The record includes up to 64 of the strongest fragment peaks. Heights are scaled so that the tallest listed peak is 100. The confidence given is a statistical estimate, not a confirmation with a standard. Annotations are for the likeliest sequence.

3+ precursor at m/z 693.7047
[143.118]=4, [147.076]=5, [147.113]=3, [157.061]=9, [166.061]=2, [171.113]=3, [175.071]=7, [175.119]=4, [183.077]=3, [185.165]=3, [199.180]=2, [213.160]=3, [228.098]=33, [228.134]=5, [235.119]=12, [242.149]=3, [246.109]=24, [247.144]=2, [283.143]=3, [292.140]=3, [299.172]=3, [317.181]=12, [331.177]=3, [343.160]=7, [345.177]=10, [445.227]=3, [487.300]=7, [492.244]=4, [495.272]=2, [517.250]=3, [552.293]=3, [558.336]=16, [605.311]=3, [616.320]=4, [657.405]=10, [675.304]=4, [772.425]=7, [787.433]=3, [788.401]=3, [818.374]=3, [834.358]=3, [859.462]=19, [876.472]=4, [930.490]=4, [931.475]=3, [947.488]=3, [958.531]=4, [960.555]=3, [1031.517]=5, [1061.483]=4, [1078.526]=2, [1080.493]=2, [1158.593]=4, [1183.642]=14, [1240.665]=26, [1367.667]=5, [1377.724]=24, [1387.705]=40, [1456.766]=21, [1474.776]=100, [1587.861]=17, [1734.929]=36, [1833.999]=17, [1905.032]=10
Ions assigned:
mz,ion
175.119,y1
487.300,y4
558.336,y5
657.405,y6
772.425,y7
859.462,y8
958.531,y9
1183.642,y12
1240.665,y13
1377.724,y14
1474.776,y15
1587.861,y16
1734.929,y17
1833.999,y18
1905.032,y19
175.071,b2
246.109,b3
345.177,b4
492.244,b5
1456.766,y15-H2O
157.061,b2-H2O
228.098,b3-H2O
147.076,a2
317.181,a4
143.118,int. AV-CO
171.113,int. AV
228.134,int. GAV
235.119,int. PH
242.149,int. QI
247.144,int. VF
292.140,int. PHG
495.272,int. FIPH
517.250,int. PHGPGA
Putative peptide: SSAVFIPHGPGAVSDVAAQIR (prob. 0.99)
Mods: none | Precursor error: +0.7 ppm | Bond coverage: 15 of 20 | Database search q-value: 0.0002 | Order not shown by the fragments: P10-A12, A18-I20

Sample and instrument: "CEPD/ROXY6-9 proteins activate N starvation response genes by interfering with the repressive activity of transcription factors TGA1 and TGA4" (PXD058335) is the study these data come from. The sample was taken from Arabidopsis thaliana. The sample: strain: Col-0; material: root; treatment: biotin 150 µM, 1 h; extract: streptavidin pull-down of biotinylated proteins. Peptides were generated by digestion with trypsin. Run on Q Exactive HF. Charge deconvolution was applied to those fragments whose charge was readable.